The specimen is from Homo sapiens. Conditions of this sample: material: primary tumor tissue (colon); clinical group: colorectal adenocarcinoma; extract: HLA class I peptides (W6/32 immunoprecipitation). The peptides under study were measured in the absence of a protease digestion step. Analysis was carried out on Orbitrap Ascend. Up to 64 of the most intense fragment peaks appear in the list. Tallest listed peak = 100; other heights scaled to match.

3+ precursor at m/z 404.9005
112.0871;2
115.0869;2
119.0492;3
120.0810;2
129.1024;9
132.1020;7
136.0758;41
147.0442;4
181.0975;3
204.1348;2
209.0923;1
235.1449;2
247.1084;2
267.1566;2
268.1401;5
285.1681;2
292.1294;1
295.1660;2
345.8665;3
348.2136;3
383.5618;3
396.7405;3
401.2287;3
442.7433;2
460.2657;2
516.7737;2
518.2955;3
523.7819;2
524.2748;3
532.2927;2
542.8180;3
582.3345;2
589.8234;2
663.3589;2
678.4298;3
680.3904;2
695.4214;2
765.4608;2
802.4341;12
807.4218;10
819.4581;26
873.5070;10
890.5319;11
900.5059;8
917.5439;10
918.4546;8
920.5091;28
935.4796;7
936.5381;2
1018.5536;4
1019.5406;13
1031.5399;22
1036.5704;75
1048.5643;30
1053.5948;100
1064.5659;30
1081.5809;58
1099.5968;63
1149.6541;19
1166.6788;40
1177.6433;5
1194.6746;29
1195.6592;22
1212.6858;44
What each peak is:
- 112.0871: immonium R-NH3
- 132.1020: y1
- 136.0758: immonium Y
- 267.1566: b2-H2O
- 285.1681: b2
- 295.1660: y2
- 401.2287: b6-H2O 2+
- 532.2927: b8-H2O 2+
- 542.8180: y8 2+
- 663.3589: b5
- 678.4298: y5
- 765.4608: y6
- 802.4341: b6-NH3
- 819.4581: b6
- 1053.5948: a8
- 1064.5659: b8-NH3
- 1081.5809: b8
- 1212.6858: precursor
Proposed peptide: QRYSKRVYI, 99%
Mods: none; Chemical formula: C55H89N17O14; Calculated mass: 1211.6775 Da; Matched intensity: 41%; Bonds covered: 8 of 8; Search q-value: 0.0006; Species: Homo sapiens; Precursor neutral mass: 1211.680 Da; Order taken from the database: none